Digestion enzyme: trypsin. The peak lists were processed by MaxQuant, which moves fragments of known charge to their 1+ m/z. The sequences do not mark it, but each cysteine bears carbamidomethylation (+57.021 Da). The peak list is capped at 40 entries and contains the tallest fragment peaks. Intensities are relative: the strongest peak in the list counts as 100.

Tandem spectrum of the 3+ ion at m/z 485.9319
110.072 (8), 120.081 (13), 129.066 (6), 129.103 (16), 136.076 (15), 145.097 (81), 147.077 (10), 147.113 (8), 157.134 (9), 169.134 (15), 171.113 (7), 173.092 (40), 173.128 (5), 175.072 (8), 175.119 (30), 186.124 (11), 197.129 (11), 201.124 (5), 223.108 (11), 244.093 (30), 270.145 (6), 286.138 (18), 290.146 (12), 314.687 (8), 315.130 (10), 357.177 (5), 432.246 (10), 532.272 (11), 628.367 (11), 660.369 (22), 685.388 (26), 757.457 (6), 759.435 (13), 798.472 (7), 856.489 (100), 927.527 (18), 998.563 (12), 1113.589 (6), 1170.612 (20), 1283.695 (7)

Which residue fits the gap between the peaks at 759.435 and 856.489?
Measured gap 97.054 versus residue mass 97.053: a match to proline (P).

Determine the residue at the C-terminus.
Arginine, R.

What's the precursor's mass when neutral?
Mass (neutral) 1454.774 Da, computed as (m/z − 1.00728) × 3.

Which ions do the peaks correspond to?
856.489 → y7
145.097 → a2
173.092 → b2
244.093 → internal GDA
175.119 → y1
660.369 → y5
1170.612 → y11
286.138 → internal LGD
927.527 → y8
169.134 → internal PV-28
759.435 → y6
290.146 → y2
998.563 → y9
532.272 → y4
197.129 → internal PV
315.130 → internal GDAA
1283.695 → y12
171.113 → internal LG
1113.589 → y10
357.177 → internal ALGD

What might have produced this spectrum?
1. TALGDAAPVKLEDR | secure, 99%

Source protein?
Glutaredoxin-3 (LOC118269998, A0A2H1WA34, Spodoptera frugiperda), residues 112 to 125.

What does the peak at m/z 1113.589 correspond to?
Assignment for m/z 1113.589: y10, i.e. the last 10 residues (DAAPVKLEDR), charge 1+.